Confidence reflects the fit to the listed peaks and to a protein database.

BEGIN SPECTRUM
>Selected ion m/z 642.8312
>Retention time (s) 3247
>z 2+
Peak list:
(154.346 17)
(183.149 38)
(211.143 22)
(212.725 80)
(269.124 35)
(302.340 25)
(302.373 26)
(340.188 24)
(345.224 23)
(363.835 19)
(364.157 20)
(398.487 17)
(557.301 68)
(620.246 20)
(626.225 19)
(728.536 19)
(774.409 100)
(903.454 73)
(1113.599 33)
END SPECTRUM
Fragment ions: 345.22 y3, 774.41 y7, 903.45 y8, 1113.60 y10, 557.30 y10++, 269.12 b3, 183.15 internal PL-CO, 211.14 internal PL, 340.19 internal PLE
Best match: GNPLEGEKDVAR
Probability correct: 0.90
Mass error: +0.7 ppm | Intensity explained: 61% | Backbone bonds with an ion: 5 of 11 | Protein match: L-lactate dehydrogenase (cytochrome) (CYB2, P00175) | Location: 283-294 | Organism: Saccharomyces cerevisiae | Observed mass: 1283.648 Da

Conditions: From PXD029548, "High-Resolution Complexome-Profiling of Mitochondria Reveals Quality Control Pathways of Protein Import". This sample is of Saccharomyces cerevisiae origin. Proteins were cut into peptides with trypsin. Note that the instrument was Orbitrap Exploris 480.